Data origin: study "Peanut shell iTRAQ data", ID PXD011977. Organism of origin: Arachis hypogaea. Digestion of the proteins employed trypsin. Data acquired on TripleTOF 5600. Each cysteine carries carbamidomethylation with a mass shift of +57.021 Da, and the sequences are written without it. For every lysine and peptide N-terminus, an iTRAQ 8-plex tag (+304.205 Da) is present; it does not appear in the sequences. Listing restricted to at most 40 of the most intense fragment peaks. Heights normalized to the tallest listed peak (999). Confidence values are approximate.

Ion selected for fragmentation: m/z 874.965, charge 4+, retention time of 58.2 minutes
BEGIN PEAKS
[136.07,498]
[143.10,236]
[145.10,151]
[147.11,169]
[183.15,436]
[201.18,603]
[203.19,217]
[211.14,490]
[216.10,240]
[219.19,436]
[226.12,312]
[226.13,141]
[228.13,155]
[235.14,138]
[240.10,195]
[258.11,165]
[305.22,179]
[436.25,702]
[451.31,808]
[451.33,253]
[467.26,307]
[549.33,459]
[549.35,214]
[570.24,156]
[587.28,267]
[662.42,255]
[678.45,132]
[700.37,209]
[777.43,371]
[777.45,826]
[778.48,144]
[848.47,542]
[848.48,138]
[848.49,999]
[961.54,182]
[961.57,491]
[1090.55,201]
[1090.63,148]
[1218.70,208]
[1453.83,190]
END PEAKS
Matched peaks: 451.31 -> y1 +K, 1090.55 -> y18(2+), 436.25 -> b1 +M, 549.33 -> b2 +I, 662.42 -> b3 +L, 777.45 -> b4 +D, 848.49 -> b5 +A, 961.57 -> b6 +I, 1090.63 -> b7 +E, 228.13 -> internal QV, 240.10 -> internal EQ-H2O, 258.11 -> internal EQ, 136.07 -> imm(Y)
Shortlist:
#1 MILDAIEQVGGIYVVTADHGNAEDMVK | 90%
Elemental formula: C139[13C]14H250N38[15N]2O48S2
Explained intensity: 46%
Residues the ladder does not order: Q8-V9, G10-V26